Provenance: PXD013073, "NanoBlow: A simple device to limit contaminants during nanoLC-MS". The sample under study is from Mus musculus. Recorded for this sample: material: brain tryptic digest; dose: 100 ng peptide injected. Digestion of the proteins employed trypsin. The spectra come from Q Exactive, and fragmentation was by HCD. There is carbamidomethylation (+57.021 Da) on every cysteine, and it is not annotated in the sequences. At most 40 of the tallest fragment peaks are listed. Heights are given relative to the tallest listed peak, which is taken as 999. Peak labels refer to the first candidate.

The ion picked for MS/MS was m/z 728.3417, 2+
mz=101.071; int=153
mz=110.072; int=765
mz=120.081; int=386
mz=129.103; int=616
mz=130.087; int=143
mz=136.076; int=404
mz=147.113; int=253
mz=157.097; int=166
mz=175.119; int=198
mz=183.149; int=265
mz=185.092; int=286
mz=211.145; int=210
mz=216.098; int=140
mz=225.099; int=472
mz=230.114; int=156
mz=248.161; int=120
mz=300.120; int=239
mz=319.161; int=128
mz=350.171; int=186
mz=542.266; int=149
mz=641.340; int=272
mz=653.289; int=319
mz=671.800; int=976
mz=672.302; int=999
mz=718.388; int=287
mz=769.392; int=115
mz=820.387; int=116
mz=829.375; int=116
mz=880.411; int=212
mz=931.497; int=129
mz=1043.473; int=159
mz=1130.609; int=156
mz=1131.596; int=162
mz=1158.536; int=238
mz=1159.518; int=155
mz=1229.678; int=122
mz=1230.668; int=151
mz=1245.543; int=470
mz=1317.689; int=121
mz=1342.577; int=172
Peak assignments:
672.302 b6-18
671.800 y12^2+
129.103 y1-18
1245.543 y11
136.076 Y immonium
653.289 y6
185.092 int PS
183.149 a2
147.113 y1
300.120 int PSD
880.411 y8
211.145 b2
1342.577 y12
157.097 int PS-28
1043.473 y9
130.087 y1-17
319.161 y3
Likeliest peptide: IPSDYNLGNYGDK
Assignment confidence: very high
Lower-ranked matches: -
Mods: none
Calculated monoisotopic mass: 1454.6678 Da
Precursor error: +0.7 ppm
Share of listed intensity explained: 55%
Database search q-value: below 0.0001
Protein match: Leucine-rich repeat-containing protein 7 (Lrrc7, Q80TE7)
Position in protein: 1231-1243
Precursor neutral mass: 1454.669 Da